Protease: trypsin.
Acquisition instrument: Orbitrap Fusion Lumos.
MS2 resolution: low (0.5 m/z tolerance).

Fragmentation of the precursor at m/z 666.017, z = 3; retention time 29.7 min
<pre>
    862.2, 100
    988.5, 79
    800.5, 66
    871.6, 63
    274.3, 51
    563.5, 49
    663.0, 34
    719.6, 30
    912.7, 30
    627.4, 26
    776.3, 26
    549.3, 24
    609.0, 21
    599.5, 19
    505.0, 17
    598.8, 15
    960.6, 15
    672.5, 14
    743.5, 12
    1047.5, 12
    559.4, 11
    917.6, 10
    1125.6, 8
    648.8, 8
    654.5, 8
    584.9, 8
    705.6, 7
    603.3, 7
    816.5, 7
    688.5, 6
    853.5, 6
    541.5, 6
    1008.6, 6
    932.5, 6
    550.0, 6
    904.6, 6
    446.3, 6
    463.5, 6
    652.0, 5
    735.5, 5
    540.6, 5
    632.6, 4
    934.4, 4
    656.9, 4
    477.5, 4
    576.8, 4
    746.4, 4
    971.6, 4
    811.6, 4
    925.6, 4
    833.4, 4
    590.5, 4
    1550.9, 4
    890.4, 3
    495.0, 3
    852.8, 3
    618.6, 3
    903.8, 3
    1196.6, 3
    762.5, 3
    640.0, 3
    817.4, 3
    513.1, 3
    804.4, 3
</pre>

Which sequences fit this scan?
TAPFRDATGAHAGALLGDVR, probability 0.99

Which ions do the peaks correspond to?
{"y2": 274.3, "y4": 446.3, "y5": 559.4, "y6": 672.5, "y7": 743.5, "y8": 800.5, "y9": 871.6, "y10": 1008.6, "y10²⁺": 505.0, "y11²⁺": 540.6, "y18²⁺": 912.7, "y18³⁺": 609.0, "b6": 688.5, "b9": 917.6, "b10": 988.5, "b10²⁺": 495.0, "b11": 1125.6, "b11²⁺": 563.5, "b12": 1196.6, "b12²⁺": 598.8, "b13²⁺": 627.4, "b14²⁺": 663.0, "b15²⁺": 719.6, "b16": 1550.9, "b16²⁺": 776.3, "b18²⁺": 862.2, "a10": 960.6}

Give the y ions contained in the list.
y2, y4, y5, y6, y7, y8, y9, y10, y11 and y18.